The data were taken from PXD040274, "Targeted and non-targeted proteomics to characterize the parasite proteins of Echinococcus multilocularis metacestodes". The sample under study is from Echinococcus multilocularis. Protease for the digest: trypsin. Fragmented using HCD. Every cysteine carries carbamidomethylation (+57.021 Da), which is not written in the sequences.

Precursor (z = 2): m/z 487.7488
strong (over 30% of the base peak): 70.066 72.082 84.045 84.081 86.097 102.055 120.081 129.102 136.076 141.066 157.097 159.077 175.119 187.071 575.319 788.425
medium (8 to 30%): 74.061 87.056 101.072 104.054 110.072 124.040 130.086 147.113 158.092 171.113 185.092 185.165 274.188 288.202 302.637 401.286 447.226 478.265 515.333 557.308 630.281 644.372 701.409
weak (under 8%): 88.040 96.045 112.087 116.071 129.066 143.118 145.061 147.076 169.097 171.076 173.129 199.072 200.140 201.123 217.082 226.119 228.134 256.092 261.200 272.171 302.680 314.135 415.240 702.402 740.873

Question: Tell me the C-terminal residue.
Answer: That is arginine (R).

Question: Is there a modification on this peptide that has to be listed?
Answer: No, none to report.

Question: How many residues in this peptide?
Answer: A total of 9 residues.

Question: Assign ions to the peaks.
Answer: immonium E-H2O = 84.05 | immonium L/I = 86.10 | immonium N = 87.06 | immonium E = 102.06 | immonium R-NH3 = 112.09 | y1-NH3 = 158.09 | a2 = 159.08 | y1 = 175.12 | b2 = 187.07 | b3-H2O = 256.09 | y2 = 288.20 | y3 = 401.29 | y4 = 515.33 | y5 = 644.37 | y7 = 788.43

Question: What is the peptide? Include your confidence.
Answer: GESGENLLR
P(correct): 0.99

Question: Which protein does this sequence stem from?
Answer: Ankyrin (A0A068Y9K1), residues 16 to 24.

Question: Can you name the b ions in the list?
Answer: b2.

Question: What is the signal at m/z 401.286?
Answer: m/z 401.286 = y3; the last 3 residues (LLR), charge 1+.

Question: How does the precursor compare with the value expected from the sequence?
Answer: Taking 487.7487 as the calculated m/z, the error equals +0.2 ppm.